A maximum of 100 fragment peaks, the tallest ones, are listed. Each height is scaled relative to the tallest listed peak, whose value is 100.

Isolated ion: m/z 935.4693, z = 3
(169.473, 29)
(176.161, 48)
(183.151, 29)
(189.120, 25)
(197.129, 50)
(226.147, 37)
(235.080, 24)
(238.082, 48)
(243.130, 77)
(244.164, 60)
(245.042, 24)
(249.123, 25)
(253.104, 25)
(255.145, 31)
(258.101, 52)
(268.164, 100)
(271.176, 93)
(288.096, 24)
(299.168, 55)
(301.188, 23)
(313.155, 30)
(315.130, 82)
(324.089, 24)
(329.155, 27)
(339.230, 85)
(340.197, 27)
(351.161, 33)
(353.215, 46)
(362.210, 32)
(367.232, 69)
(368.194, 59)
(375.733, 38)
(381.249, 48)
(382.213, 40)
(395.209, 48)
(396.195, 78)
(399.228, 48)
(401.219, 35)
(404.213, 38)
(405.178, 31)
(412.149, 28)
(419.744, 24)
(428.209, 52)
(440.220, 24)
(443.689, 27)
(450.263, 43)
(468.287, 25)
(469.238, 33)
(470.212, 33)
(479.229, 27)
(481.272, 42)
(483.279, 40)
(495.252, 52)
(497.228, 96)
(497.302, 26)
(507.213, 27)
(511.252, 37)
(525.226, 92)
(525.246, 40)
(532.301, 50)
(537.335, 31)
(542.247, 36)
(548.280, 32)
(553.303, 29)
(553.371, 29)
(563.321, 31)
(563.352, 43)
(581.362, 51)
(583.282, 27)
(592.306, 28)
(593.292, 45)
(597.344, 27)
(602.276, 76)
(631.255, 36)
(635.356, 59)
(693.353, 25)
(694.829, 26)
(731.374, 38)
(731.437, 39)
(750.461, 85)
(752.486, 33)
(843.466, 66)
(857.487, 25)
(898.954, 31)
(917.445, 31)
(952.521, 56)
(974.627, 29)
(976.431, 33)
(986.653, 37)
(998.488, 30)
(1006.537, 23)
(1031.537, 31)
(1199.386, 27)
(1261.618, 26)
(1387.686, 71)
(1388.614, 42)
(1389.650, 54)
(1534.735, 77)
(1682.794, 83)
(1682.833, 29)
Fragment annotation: 244.164 [y2], 602.276 [y5], 843.466 [y7], 1031.537 [y9], 694.829 [y13^2+], 1682.794 [y15], 998.488 [y18^2+], 299.168 [b4], 428.209 [b5], 542.247 [b6], 340.197 [y3-H2O], 469.238 [y4-H2O], 470.212 [y4-NH3], 525.226 [b6-NH3], 271.176 [a4]
Best hit: GAGLENPVAVTIFFGANDSTLKDENPK [90%]
Mods: none; Elemental formula: C124H194N32O42; Share of listed intensity explained: 19%; From protein: Isoamyl acetate-hydrolyzing esterase 1 homolog (Iah1, Q711G3); Measured neutral mass: 2803.386 Da

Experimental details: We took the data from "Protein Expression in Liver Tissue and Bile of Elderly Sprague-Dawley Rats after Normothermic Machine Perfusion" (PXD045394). In terms of species, the sample is from Rattus norvegicus. Recorded for this sample: strain: Sprague-Dawley; material: liver tissue. Digestion protease: trypsin. What were the spectra measured on? impact II.